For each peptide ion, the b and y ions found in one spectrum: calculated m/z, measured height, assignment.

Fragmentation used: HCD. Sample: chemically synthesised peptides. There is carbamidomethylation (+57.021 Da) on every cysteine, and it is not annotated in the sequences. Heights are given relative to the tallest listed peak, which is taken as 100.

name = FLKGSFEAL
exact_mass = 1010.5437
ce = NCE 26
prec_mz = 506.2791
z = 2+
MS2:
132.102 ... 100 (y1); 203.139 ... 87 (y2); 261.160 ... 14 (b2); 332.182 ... 2 (y3); 340.692 ... 3 (b6²⁺); 389.255 ... 3 (b3);
405.213 ... 37 (b7²⁺); 440.732 ... 21 (b8²⁺); 446.276 ... 2 (b4); 533.308 ... 5 (b5); 680.377 ... 14 (b6); 751.398 ... 28 (y7);
809.419 ... 63 (b7); 864.483 ... 5 (y8); 880.456 ... 49 (b8)
$$$$

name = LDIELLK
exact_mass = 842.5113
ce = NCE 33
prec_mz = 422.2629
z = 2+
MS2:
147.113 ... 41 (y1); 229.118 ... 48 (b2); 260.197 ... 50 (y2); 342.202 ... 6 (b3); 373.281 ... 39 (y3); 471.245 ... 51 (b4);
502.324 ... 33 (y4); 584.329 ... 4 (b5); 615.408 ... 66 (y5); 730.435 ... 100 (y6)
$$$$

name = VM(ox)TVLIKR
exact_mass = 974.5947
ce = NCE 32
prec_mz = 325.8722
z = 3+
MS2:
175.119 ... 100 (y1); 247.111 ... 5 (b2); 265.195 ... 5 (y4²⁺); 303.214 ... 26 (y2); 314.729 ... 6 (y5²⁺); 348.159 ... 6 (b3);
416.298 ... 38 (y3); 529.382 ... 65 (y4); 628.450 ... 28 (y5); 729.498 ... 8 (y6)
$$$$

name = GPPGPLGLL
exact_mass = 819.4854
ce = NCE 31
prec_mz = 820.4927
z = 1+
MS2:
155.081 ... 38 (b2); 252.134 ... 27 (b3); 512.344 ... 53 (y5); 519.293 ... 59 (b6); 576.314 ... 38 (b7); 666.419 ... 100 (y7);
689.398 ... 70 (b8); 763.471 ... 36 (y8)
$$$$

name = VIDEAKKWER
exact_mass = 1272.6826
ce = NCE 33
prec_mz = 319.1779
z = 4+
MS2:
175.119 ... 43 (y1); 213.160 ... 1 (b2); 304.162 ... 17 (y2); 309.672 ... 4 (y4²⁺); 328.187 ... 2 (b3); 373.719 ... 10 (y5²⁺);
409.238 ... 18 (y6²⁺); 473.759 ... 9 (y7²⁺); 490.241 ... 74 (y3); 531.272 ... 22 (y8²⁺); 618.336 ... 100 (y4); 746.431 ... 26 (y5);
817.468 ... 22 (y6)
$$$$